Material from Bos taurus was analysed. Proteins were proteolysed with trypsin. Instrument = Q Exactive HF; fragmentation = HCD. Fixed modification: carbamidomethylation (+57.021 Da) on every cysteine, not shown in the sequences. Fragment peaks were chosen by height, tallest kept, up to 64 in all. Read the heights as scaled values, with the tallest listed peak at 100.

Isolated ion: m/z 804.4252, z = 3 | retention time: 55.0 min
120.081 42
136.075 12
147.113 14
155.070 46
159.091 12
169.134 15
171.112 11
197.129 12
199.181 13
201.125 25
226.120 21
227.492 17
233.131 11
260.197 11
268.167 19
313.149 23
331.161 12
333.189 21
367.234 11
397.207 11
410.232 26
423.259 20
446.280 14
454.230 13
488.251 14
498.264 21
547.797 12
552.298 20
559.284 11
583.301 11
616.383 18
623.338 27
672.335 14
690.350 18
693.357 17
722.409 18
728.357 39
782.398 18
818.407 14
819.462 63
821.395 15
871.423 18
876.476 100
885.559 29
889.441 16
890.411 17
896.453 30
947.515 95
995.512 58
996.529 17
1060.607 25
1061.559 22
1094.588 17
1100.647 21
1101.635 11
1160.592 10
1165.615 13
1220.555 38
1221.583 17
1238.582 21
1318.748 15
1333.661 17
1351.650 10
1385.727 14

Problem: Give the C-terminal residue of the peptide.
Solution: K, lysine.

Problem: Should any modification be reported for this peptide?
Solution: None.

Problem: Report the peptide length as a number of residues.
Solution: 23 residues.

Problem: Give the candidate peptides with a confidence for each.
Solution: AGTTPYVQAFDSLLAGPVAEYLK
Reliability: very high, 99%

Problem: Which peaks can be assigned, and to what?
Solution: 120.081 F immonium, 136.075 Y immonium, 147.113 y1, 169.134 internal PV-CO, 171.112 internal VA, 197.129 internal PV, 201.125 internal SL, 226.120 internal AGP, 260.197 y2, 268.167 internal PVA, 313.149 b4-H2O, 331.161 b4, 397.207 internal PVAE, 410.232 y7++, 423.259 y3, 488.251 internal PYVQ, 552.298 y4, 559.284 internal PYVQA, 623.338 y5, 672.335 b7-H2O, 690.350 b7, 722.409 y6, 818.407 b8, 819.462 y7, 871.423 b9-H2O, 876.476 y8, 889.441 b9, 947.515 y9, 1060.607 y10, 1220.555 b12-H2O, 1238.582 b12, 1333.661 b13-H2O, 1351.650 b13

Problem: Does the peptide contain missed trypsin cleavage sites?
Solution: There are none.

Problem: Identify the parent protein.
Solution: Adenylyl cyclase-associated protein 1 (CAP1, Q3SYV4), residues 38 to 60.